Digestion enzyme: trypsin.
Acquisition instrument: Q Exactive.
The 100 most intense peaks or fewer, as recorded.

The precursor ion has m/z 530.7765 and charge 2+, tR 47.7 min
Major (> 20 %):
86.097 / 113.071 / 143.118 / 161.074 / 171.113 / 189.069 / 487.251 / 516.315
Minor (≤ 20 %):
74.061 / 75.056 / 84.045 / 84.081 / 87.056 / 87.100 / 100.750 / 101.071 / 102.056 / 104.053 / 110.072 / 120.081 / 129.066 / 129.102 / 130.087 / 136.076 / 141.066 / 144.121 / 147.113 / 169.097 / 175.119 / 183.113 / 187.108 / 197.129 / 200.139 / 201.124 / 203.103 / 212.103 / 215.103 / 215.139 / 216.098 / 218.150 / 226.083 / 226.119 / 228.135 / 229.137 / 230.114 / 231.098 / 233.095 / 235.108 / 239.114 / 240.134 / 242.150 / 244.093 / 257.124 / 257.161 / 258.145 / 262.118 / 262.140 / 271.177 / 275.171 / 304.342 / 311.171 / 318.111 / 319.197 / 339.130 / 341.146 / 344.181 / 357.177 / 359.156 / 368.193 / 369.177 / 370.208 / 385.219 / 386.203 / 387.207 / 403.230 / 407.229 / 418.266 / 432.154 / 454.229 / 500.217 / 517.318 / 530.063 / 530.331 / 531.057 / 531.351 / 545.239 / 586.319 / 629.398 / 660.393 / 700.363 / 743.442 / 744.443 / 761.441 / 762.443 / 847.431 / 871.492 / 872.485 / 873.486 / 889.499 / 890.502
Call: GMENIIQQK
Certainty: 99%
Modified residues: none
Formula: C44H77N13O15S
Theoretical neutral mass: 1059.5383 Da
Precursor error: +0.2 ppm
Cleavages seen: 7 of 8
Observed mass: 1059.538 Da
What each peak is: 147.11 y1; 275.17 y2; 403.23 y3; 516.32 y4; 629.40 y5; 743.44 y6; 872.49 y7; 189.07 b2; 318.11 b3; 432.15 b4; 545.24 b5; 129.10 y1-H2O; 130.09 y1-NH3; 257.16 y2-H2O; 258.15 y2-NH3; 385.22 y3-H2O; 386.20 y3-NH3; 161.07 a2; 357.18 internal ENI; 370.21 internal IQQ; 84.05 E-H2O immonium; 84.08 K-NH3 immonium; 86.10 L/I immonium; 87.06 N immonium; 101.07 Q immonium; 102.06 E immonium; 104.05 M immonium; 87.10 L/I immonium iso1; 387.21 y3-NH3 iso1; 517.32 y4 iso1; 744.44 y6 iso1; 873.49 y7 iso1